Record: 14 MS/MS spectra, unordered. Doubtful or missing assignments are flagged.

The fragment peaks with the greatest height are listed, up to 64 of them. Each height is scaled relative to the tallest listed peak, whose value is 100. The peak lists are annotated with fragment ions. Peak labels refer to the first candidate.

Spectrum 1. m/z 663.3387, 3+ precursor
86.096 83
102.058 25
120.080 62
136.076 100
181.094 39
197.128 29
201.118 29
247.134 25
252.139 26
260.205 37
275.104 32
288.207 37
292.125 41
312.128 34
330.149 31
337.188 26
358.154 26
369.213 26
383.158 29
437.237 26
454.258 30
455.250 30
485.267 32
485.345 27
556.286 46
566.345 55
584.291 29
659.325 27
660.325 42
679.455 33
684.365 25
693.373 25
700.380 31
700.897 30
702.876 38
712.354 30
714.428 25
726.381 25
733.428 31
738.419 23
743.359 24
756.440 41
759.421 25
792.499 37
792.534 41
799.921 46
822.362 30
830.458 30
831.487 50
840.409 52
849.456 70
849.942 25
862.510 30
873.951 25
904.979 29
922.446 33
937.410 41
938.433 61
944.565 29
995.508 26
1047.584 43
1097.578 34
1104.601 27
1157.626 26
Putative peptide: no peptide assigned

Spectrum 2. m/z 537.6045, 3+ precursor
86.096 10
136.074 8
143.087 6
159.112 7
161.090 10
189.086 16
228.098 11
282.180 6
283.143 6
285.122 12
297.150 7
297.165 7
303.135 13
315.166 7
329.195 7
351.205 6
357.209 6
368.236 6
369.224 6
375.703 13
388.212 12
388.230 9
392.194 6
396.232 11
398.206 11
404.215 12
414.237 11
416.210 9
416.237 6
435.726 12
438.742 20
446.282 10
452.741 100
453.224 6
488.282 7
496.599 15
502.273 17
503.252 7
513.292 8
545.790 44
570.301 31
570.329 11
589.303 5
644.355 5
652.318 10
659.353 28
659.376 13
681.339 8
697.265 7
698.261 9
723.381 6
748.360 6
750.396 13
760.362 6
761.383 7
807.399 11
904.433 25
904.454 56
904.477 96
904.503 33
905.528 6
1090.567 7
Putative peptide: none found

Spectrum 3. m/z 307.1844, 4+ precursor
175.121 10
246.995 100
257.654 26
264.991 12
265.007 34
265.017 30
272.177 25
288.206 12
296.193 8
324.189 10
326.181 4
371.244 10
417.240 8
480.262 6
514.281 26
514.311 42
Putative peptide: unidentified

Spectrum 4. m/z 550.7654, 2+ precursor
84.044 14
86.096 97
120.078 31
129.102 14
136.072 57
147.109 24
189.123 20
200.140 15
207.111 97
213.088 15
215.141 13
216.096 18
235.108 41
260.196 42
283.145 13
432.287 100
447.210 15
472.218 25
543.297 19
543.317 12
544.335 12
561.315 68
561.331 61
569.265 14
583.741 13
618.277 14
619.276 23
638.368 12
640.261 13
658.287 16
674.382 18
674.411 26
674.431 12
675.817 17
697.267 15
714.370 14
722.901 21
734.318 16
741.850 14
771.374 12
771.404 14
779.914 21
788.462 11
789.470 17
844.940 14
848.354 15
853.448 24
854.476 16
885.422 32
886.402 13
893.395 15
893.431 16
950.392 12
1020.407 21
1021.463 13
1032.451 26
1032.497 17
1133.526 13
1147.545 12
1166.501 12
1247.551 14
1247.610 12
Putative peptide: none found

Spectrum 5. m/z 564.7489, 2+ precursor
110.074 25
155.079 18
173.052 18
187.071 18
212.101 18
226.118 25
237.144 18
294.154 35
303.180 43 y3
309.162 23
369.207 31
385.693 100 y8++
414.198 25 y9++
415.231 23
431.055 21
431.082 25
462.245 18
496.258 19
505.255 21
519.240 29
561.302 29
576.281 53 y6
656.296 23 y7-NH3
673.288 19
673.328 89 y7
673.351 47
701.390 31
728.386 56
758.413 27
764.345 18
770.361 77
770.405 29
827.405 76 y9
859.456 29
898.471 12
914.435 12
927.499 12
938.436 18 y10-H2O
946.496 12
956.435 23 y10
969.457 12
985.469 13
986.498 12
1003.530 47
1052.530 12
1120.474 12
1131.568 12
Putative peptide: GDEGPPGSEGAR
Conf.: 0.95
Protein's organism: Homo sapiens

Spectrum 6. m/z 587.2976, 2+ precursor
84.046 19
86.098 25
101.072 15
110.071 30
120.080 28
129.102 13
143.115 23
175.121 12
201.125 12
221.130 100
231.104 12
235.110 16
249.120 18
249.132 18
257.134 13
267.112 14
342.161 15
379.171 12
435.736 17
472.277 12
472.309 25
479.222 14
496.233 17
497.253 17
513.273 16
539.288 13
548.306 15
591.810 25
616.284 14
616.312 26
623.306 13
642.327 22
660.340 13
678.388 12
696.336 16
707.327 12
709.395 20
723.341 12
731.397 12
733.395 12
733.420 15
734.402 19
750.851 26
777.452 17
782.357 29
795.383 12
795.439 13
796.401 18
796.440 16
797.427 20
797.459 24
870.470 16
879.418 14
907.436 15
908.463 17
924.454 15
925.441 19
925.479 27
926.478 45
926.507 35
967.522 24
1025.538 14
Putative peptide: unassigned

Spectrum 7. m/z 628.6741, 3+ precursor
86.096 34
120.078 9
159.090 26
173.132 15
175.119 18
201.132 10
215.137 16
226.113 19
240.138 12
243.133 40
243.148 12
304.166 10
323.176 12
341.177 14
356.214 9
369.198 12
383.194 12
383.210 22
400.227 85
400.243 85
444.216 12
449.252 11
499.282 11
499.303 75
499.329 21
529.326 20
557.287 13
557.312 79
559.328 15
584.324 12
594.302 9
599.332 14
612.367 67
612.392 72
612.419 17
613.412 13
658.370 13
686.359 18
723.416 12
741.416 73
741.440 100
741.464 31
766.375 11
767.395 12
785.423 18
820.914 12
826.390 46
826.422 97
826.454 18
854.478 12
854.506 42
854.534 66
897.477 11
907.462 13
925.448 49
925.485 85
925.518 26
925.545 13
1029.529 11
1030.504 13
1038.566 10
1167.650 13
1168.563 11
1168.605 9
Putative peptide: no peptide assigned

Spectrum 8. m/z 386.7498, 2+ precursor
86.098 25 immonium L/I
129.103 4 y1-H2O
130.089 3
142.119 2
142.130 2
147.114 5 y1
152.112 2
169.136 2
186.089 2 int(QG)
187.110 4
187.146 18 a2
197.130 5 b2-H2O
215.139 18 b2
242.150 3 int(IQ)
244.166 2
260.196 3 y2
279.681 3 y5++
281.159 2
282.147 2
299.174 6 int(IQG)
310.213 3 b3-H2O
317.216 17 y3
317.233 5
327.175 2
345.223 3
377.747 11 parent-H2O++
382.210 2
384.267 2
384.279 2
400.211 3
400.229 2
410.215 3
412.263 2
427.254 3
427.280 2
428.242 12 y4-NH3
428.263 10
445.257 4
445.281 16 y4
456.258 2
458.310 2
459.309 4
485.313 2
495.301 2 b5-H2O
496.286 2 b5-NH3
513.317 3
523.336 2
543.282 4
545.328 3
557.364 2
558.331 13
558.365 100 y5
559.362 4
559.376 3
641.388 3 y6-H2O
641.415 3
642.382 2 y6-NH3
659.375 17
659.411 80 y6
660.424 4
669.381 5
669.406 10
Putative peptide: LTIQGLK
Conf.: 0.90

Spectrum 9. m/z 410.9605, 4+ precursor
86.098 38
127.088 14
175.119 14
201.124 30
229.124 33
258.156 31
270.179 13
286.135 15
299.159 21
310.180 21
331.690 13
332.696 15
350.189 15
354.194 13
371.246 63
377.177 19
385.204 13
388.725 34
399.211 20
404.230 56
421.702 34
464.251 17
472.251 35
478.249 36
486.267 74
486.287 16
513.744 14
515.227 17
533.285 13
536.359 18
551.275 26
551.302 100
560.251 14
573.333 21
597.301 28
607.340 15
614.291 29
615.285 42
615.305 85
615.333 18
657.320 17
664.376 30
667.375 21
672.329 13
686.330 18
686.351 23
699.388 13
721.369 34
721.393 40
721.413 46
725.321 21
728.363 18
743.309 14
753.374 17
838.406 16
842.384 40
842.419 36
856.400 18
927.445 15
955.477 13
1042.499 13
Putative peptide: no peptide assigned

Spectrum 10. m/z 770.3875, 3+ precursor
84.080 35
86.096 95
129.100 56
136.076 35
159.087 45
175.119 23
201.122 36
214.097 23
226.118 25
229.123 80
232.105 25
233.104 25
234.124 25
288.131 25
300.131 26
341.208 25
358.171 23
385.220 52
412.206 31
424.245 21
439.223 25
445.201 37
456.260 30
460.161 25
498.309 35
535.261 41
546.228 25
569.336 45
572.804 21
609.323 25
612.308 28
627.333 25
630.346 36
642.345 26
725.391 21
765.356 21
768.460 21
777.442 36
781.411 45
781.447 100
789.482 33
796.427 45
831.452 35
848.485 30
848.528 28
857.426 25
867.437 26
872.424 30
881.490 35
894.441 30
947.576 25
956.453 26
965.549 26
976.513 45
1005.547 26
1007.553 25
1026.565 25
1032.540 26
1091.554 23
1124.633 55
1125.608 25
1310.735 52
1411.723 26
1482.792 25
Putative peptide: not identified

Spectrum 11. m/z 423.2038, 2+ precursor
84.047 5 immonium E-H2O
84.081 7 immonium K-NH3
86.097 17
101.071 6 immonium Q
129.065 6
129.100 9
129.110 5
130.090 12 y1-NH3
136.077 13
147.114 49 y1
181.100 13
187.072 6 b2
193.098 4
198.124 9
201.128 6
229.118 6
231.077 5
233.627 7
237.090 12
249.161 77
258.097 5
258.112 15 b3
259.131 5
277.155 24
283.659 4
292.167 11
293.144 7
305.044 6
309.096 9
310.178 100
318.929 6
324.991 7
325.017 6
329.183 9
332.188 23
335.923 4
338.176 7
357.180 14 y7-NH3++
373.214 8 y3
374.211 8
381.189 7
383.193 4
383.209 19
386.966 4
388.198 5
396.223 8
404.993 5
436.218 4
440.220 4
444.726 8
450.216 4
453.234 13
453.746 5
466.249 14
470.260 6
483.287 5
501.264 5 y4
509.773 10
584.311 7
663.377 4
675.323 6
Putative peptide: DAASQEPK
Conf.: 0.55
Other possibilities: anything else, probability 0.45

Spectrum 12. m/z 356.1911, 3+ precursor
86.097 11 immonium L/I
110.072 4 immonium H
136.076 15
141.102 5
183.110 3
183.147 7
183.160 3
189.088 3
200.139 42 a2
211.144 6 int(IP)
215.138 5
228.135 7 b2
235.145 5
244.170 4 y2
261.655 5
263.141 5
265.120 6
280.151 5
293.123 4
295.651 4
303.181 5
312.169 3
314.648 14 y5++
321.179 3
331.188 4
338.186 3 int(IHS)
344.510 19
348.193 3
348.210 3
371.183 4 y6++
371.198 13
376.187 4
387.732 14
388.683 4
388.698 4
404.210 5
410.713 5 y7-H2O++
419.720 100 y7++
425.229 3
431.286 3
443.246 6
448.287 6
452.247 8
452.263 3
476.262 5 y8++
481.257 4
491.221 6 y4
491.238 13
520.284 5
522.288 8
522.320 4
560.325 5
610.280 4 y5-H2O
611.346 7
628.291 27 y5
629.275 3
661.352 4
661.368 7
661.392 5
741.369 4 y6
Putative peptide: NIPIHSC[Carbamidomethyl]PK at M+1
Conf.: 0.85
Other possibilities: anything else, probability 0.15

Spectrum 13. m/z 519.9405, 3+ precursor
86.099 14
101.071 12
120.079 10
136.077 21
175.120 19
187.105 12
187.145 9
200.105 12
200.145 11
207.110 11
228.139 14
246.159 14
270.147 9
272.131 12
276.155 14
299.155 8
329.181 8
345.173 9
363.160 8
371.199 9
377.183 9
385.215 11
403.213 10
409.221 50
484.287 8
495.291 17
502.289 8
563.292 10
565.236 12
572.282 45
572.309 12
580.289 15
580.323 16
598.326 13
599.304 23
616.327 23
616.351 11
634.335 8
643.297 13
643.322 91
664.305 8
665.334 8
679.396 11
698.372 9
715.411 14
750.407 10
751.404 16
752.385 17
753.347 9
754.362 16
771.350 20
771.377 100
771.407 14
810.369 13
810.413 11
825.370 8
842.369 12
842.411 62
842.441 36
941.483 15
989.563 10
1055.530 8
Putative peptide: not identified

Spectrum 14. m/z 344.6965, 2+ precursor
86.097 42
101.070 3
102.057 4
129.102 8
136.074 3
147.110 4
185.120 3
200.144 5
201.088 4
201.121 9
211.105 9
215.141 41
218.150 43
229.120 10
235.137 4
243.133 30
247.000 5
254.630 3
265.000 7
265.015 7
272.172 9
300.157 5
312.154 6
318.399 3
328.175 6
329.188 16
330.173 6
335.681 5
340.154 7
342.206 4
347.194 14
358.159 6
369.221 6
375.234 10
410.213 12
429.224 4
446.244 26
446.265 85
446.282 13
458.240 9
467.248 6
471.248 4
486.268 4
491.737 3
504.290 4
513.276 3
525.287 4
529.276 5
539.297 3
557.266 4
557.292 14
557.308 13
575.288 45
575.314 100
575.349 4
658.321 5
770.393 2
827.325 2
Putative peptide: unidentified

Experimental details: The sample analysed here came from Homo sapiens. Enzymatic digestion was performed using trypsin. MS/MS acquired on TripleTOF 5600.